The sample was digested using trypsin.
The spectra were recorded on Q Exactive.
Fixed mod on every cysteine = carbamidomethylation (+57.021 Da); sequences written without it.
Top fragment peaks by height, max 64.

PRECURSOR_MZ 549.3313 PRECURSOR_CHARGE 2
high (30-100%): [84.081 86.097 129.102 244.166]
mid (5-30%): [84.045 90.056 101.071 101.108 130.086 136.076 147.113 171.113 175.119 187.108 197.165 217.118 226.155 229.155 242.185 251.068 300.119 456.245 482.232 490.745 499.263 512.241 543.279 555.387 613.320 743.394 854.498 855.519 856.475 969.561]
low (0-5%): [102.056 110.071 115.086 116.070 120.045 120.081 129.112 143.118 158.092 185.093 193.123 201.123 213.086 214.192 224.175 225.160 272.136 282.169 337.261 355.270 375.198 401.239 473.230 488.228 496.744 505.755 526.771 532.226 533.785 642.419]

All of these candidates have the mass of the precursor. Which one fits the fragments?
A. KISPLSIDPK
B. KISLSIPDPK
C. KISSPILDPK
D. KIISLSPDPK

D.

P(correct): 0.99
Ions assigned: y1-H2O (129.102), y2 (244.166), imm K-NH3 (84.081), imm L/I (86.097), y8 (856.475), y1 (147.113), y2-H2O (226.155), b8 (854.498), a1 (101.108), y7 (743.394), y5 (543.279), y9 (969.561), y4 (456.245), b5 (555.387), y1-NH3 (130.086), b2 (242.185), SPD internal (300.119), b3-H2O (337.261), b6 (642.419), b2-H2O (224.175), ISLS internal (401.239), a2 (214.192), b2-NH3 (225.160), b3 (355.270)